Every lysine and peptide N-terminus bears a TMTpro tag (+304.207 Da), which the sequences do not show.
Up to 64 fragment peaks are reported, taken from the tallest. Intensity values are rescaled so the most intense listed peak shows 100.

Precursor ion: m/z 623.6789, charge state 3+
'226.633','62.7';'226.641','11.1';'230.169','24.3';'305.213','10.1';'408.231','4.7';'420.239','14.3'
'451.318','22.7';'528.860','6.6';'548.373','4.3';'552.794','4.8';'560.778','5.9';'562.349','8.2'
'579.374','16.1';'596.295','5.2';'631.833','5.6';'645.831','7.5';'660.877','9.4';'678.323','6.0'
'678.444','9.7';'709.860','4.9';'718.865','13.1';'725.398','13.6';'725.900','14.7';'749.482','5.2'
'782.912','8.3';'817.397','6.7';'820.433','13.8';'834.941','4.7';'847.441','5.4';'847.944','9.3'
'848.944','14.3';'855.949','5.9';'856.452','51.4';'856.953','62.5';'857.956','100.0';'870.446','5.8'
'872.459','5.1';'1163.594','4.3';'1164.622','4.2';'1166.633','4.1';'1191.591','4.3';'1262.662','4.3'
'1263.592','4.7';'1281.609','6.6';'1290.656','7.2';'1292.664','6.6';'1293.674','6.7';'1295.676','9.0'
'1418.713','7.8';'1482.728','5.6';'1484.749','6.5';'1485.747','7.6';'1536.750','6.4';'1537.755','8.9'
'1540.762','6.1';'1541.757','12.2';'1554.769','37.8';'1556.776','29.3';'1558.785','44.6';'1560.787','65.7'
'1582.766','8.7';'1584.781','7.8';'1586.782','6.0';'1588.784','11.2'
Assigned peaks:
mz,ion
305.213,whole tag
420.239,b_1
451.318,y_1
560.778,b_7^2
562.349,y_2-17
579.374,y_2
596.295,b_8^2
645.831,b_9^2
660.877,y_9^2
678.323,b_3
678.444,y_3
709.860,b_10^2
725.398,y_10^2
725.900,y_10^2 iso1
749.482,y_4
817.397,b_4-17
1163.594,a_8
1191.591,b_8
1262.662,a_9
1290.656,b_9
1418.713,b_10
Shortlist:
- DEERGQTAVQK	0.99
Modified residues: only the fixed ones; Formula: C66[13C]14H135N19[15N]4O27; Intensity explained: 20%; Cleavages seen: 7 of 10; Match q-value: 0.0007; From protein: Carbonyl reductase [NADPH] 1 (Cbr1, P48758); Protein's organism: Mus musculus; Order not fixed by the main ion series: R4-T7

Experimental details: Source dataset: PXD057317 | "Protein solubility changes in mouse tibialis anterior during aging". Source organism: Mus musculus. Tissue fractions run on short SDS gels, in-gel trypsin digestion, 18-plex TMT labelling, pooled, basic pH reverse-phase HPLC fractionation, nano C18 LC-MS/MS (90 min) on Orbitrap Exploris 480, data-dependent HCD. Sample details: material: tibialis anterior muscle; fraction: 42. Enzyme used for proteolysis: trypsin. Fragmentation by HCD; spectra measured on Orbitrap Exploris 480.